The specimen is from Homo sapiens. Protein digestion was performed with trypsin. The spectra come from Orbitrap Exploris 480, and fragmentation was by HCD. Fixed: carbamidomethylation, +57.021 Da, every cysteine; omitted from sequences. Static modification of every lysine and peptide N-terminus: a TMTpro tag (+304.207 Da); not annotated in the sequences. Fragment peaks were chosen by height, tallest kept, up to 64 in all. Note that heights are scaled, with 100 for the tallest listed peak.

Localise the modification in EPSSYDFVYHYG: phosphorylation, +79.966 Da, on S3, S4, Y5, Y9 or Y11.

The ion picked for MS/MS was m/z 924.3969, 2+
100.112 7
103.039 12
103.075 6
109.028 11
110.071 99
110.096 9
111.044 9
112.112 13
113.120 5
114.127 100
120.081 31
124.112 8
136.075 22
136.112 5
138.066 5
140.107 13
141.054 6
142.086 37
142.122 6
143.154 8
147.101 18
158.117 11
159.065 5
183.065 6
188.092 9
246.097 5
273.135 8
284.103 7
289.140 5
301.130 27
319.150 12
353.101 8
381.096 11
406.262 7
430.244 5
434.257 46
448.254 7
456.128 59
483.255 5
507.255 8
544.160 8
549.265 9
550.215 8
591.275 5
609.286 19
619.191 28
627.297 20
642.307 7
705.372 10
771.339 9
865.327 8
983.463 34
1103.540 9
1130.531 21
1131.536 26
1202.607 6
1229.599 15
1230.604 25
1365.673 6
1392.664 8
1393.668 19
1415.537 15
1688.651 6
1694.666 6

Take y3 at 456.128 and b9 at 1392.664: this evidence fits Y11 and not Y9. y3 at 456.128, y4 at 619.191 and b6 at 983.463: consistent with Y11, not with Y5. It is Y11, and not S4, that fits y3 at 456.128, y4 at 619.191 and b6 at 983.463. EPSSYDFVYHY[+79.9663]G, modified at Y11.

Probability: 99%
Fragment assignments:
m/z 456.128: y3
m/z 619.191: y4
m/z 865.327: y6
m/z 434.257: b1
m/z 705.372: b4
m/z 983.463: b6
m/z 1130.531: b7
m/z 1229.599: b8
m/z 1392.664: b9
m/z 406.262: a1
m/z 544.160: int YHY[+79.9663]
m/z 550.215: int PSSYD
m/z 110.071: imm. H
m/z 120.081: imm. F
m/z 136.075: imm. Y
m/z 1131.536: b7 isotope